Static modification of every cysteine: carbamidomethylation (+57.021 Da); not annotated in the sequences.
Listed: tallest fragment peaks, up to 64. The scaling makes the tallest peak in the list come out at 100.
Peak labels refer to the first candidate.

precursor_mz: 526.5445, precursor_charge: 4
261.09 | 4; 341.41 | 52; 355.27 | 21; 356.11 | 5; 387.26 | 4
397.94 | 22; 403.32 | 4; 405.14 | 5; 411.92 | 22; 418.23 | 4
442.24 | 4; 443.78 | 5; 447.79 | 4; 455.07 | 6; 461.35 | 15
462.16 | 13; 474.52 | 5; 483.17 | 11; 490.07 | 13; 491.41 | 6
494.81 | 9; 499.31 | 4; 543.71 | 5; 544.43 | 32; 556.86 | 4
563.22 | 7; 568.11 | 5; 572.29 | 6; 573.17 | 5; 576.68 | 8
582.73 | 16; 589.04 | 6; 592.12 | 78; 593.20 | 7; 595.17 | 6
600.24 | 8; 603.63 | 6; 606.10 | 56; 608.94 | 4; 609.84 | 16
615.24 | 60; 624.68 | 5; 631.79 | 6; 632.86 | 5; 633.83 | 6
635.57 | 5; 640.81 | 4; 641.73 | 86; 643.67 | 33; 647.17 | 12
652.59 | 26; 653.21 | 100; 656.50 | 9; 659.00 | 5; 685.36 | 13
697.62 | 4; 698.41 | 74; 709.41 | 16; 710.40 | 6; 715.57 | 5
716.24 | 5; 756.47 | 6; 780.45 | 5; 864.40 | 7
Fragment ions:
  261.09 y2 +LE
  592.12 y11^2
  641.73 y12^2 +V
  698.41 y13^2 +I
  418.23 b3 +FNR
  572.29 b5 +PG
  709.41 b6 +H
  355.27 b6^2
  411.92 b7^2 +I
  461.35 b8^2 +V
  615.24 b17^3
  710.40 b6+i
What it could be:
* FNRPGHIVPLRARDGGVLE (0.99)
Monoisotopic mass: 2102.1497 Da
Error: -0.4 ppm
Explained intensity: 39%
Backbone bonds with an ion: 6 of 18
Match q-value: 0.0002
From protein: 3,4-dihydroxy-2-butanone 4-phosphate synthase (SPBC23E6.06c, O60181)
Organism: Schizosaccharomyces pombe

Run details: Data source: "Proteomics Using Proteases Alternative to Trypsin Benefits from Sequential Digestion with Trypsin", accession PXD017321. Source species: Schizosaccharomyces pombe OY26. Sample conditions: strain: oy26; material: whole cell lysate; extract: in-gel digest with GluC. Proteolytic enzyme: Glu-C. For these measurements the instrument was LTQ Orbitrap Elite and fragmentation was done by CID. Fragment tolerance: 0.5 m/z.